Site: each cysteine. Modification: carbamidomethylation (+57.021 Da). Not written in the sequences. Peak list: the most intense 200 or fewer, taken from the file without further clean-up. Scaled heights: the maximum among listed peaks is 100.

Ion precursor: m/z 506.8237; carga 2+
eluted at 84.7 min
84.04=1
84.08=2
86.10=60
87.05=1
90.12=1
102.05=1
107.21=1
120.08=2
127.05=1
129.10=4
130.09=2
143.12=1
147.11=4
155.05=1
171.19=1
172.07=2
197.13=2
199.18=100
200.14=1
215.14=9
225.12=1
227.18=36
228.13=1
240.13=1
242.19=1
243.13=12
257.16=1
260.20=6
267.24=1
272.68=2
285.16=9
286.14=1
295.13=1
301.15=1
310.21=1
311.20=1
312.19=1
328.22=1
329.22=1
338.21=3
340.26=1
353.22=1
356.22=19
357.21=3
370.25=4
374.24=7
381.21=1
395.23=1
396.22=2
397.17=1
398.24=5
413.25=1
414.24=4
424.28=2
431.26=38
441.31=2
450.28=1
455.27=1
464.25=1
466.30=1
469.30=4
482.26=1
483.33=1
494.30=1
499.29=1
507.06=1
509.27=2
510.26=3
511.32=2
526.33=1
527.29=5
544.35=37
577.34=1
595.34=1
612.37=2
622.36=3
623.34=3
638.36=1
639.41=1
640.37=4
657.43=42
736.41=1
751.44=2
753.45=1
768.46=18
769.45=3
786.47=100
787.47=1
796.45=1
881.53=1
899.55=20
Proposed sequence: LLELLGNLK, probability 0.99
Monoisotopic mass: 1011.6328 Da
Error: +0.0 ppm
Measured neutral mass: 1011.633 Da
Order not shown by the fragments: none
Fragment assignments:
147.11,y1 +K
260.20,y2 +L
374.24,y3 +N
431.26,y4 +G
544.35,y5 +L
272.68,y5(2+)
657.43,y6 +L
329.22,y6(2+)
786.47,y7 +E
899.55,y8 +L
450.28,y8(2+)
227.18,b2 +LL
356.22,b3 +E
469.30,b4 +L
639.41,b6 +LG
753.45,b7 +N
129.10,y1-H2O
130.09,y1-NH3
242.19,y2-H2O
357.21,y3-NH3
414.24,y4-NH3
768.46,y7-H2O
769.45,y7-NH3
338.21,b3-H2O
199.18,a2
328.22,a3
441.31,a4
172.07,int(GN)
200.14,int(NL-CO)
215.14,int(LE-CO)
225.12,int(LE-H2O)
228.13,int(NL)
243.13,int(LE)
285.16,int(LGN)
398.24,int(LLGN)
84.04,immonium E-H2O
84.08,immonium K-NH3
86.10,immonium L/I
87.05,immonium N
102.05,immonium E

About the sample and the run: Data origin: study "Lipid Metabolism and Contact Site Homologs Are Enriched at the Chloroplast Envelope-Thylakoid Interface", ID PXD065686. Organism(s): Lathyrus oleraceus. Sample conditions: material: chloroplast membrane fraction; extract: sucrose gradient membrane fraction, in-gel tryptic digest. Peptides were produced with trypsin as the protease. The instrument in this experiment was Orbitrap Eclipse.